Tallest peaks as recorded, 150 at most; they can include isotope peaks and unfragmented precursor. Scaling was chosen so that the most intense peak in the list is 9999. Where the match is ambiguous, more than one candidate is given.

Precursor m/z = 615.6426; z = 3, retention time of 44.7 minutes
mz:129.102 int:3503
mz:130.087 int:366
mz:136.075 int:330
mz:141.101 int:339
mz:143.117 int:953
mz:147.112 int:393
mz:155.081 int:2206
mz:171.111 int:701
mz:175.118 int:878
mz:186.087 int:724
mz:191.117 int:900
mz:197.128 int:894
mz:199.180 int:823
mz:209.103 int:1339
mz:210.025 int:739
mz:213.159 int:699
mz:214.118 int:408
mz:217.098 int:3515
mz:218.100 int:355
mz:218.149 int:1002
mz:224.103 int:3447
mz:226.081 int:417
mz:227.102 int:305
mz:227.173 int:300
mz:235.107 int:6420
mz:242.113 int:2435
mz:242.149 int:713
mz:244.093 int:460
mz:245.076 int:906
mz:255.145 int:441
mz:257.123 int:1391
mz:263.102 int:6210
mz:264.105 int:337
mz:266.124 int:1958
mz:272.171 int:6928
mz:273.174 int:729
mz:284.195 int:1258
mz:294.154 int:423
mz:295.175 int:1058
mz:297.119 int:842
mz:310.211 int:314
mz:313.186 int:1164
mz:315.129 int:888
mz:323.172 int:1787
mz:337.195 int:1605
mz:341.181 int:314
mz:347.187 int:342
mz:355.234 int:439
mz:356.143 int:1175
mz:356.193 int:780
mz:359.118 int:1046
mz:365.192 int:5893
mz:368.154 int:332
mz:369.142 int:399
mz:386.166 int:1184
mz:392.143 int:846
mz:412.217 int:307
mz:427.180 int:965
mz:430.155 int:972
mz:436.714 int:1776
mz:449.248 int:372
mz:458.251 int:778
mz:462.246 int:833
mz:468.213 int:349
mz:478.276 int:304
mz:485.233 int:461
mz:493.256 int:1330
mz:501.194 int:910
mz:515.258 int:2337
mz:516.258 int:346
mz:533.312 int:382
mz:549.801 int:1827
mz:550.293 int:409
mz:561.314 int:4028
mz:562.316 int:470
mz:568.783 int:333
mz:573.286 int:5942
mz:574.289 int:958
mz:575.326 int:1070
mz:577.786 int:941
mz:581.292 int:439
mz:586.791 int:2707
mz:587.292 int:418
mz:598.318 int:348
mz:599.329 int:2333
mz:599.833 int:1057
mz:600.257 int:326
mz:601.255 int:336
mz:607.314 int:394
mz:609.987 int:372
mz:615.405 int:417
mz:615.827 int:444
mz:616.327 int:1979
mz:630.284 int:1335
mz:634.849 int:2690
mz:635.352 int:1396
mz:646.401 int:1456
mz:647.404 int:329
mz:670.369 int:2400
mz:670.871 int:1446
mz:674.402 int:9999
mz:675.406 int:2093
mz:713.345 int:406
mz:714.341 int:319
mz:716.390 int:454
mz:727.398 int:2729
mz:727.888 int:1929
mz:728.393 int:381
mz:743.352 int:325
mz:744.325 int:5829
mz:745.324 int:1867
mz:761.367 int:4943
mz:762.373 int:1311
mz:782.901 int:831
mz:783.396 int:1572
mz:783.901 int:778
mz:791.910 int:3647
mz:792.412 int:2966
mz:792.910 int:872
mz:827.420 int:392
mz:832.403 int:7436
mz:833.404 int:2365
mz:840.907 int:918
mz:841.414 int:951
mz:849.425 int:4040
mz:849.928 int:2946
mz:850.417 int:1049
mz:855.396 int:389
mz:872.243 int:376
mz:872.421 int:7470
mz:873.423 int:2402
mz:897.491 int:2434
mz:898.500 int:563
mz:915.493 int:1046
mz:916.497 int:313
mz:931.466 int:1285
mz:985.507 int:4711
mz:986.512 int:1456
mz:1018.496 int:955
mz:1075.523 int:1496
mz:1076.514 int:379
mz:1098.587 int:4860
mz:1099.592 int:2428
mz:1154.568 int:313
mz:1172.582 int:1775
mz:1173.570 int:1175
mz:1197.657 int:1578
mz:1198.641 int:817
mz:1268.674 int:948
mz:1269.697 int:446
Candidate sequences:
  FDENAAVLIKNDNEPR	secure, 99%
Molecular formula: C79H125N23O28
Precursor error: -0.3 ppm
Bonds covered: 14 of 15
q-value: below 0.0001
Protein: Large ribosomal subunit protein uL14 (rplN, A0A9R0U635)
Position in protein: 79-94
Measured neutral mass: 1843.906 Da
Assignments: 143.117 -> int AV-CO, 171.111 -> int AV, 175.118 -> y1+, 186.087 -> int NA, 199.180 -> int LI-CO, 213.159 -> int VL, 226.081 -> int EN-H2O, 227.102 -> int EP, 227.173 -> int LI, 235.107 -> a2+, 242.149 -> int AAV, 244.093 -> int EN, 245.076 -> int DE, 255.145 -> y2-NH3+, 257.123 -> int NAA, 263.102 -> b2+, 264.105 -> b2+ isotope, 272.171 -> y2+, 273.174 -> y2+ isotope, 284.195 -> int AVL, 297.119 -> int ENA-H2O, 315.129 -> int ENA, 355.234 -> int AAVL, 356.193 -> int NAAV, 359.118 -> int DEN, 386.166 -> int ENAA, 392.143 -> b3+, 430.155 -> int DENA, 436.714 -> y7++, 493.256 -> y8++, 515.258 -> y4+, 516.258 -> y4+ isotope, 549.801 -> y9++, 599.329 -> y10++, 599.833 -> y10++ isotope, 630.284 -> y5+, 634.849 -> y11++, 635.352 -> y11++ isotope, 670.369 -> y12++, 670.871 -> y12++ isotope, 727.398 -> y13++, 744.325 -> y6+, 745.324 -> y6+ isotope, 782.901 -> y14-H2O++, 783.396 -> y14-NH3++, 783.901 -> y14-NH3++ isotope, 791.910 -> y14++, 792.412 -> y14++ isotope, 792.910 -> y14++ 2nd isotope, 840.907 -> y15-NH3++, 841.414 -> y15-NH3++ isotope, 849.425 -> y15++, 849.928 -> y15++ isotope, 855.396 -> y7-NH3+, 872.421 -> y7+, 873.423 -> y7+ isotope, 985.507 -> y8+, 986.512 -> y8+ isotope, 1098.587 -> y9+, 1099.592 -> y9+ isotope, 1197.657 -> y10+

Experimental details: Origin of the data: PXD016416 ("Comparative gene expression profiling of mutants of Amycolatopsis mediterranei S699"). The sample analysed here came from Amycolatopsis mediterranei S699. Recorded for this sample: material: cells. The protease used was trypsin. MS/MS acquired on Q Exactive.